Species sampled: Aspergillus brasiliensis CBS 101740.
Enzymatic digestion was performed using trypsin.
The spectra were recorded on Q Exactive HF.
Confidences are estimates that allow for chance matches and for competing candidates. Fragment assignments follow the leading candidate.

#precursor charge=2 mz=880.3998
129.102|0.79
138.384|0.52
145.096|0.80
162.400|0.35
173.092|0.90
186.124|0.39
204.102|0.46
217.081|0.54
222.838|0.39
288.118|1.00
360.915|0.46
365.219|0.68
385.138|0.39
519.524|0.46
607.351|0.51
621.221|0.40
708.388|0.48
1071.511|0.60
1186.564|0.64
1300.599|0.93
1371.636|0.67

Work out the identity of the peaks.
| m/z | ion |
|---|---|
| 288.118 | b3 |
| 1300.599 | y11 |
| 173.092 | b2 |
| 145.096 | a2 |
| 129.102 | y1-H2O |
| 365.219 | y3 |
| 1371.636 | y12 |
| 1186.564 | y10 |
| 217.081 | int DT |
| 607.351 | y5 |
| 708.388 | y6 |

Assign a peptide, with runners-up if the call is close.
TADTANDYEATLEAFK (strong)

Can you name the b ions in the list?
b2 and b3.